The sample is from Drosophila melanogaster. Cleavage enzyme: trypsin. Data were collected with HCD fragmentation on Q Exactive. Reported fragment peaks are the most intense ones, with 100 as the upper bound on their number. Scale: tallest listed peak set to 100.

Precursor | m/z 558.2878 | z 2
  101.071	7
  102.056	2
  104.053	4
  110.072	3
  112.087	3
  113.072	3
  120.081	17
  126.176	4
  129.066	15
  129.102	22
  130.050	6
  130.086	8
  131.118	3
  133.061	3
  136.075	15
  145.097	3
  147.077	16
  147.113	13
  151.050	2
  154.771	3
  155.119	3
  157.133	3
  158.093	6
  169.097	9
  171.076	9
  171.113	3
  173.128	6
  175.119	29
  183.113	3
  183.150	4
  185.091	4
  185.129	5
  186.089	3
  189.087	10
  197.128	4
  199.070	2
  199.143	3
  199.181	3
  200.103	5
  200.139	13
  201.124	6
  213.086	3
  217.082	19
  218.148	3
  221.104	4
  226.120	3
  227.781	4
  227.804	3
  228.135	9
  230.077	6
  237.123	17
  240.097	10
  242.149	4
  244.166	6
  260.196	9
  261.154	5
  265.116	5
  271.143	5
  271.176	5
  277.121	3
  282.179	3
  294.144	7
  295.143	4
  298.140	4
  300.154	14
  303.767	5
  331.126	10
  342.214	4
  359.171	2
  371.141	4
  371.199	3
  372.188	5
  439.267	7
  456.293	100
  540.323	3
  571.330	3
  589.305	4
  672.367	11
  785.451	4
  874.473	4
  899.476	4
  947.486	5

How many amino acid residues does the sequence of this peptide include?
Number of residues: 10.

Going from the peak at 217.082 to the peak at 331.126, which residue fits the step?
Taking the difference yields 114.044, in agreement with asparagine (N), residue mass 114.043.

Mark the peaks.
175.119 (y1); 456.293 (y4); 672.367 (y6); 785.451 (y7); 217.082 (b2); 331.126 (b3); 158.093 (y1-NH3); 271.176 (y2-NH3); 342.214 (y3-NH3); 439.267 (y4-NH3); 199.070 (b2-H2O); 189.087 (a2); 282.179 (int. PAL); 112.087 (R-NH3 immonium)

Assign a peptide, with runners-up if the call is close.
  TDNITDPALR (prob. 99%)

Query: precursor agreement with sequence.
Theoretical m/z 558.2882; mass error -0.7 ppm.

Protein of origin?
Neurobeachin (rg, Q9W4E2), residues 1146 to 1155.

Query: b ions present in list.
b2 and b3.